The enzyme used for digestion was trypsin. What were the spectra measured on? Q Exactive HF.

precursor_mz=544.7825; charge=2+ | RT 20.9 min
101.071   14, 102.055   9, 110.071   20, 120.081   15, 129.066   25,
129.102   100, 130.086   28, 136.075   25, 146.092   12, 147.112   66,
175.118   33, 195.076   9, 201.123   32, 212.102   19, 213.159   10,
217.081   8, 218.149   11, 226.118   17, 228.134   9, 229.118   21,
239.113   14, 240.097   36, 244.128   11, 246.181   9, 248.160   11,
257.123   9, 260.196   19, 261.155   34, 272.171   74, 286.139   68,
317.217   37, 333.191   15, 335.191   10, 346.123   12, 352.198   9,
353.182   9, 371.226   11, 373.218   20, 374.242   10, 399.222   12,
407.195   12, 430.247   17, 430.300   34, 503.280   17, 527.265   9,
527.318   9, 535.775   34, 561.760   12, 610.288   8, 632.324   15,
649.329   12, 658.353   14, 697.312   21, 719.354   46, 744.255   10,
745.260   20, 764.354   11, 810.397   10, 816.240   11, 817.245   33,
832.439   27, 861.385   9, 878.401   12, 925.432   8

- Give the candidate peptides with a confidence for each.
  QQLSEELNK
Estimated probability: 0.99

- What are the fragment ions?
  a1+ (101.071), E immonium (102.055), y1-H2O+ (129.102), y1-NH3+ (130.086), y1+ (147.112), b2-H2O+ (239.113), b2-NH3+ (240.097), y2-NH3+ (244.128), b2+ (257.123), y2+ (261.155), int SEE (346.123), b3-H2O+ (352.198), b3-NH3+ (353.182), y3+ (374.242), y4+ (503.280), parent-H2O++ (535.775), y5+ (632.324), b6-H2O+ (697.312), y6+ (719.354), b7-H2O+ (810.397), y7+ (832.439), b8-NH3+ (925.432)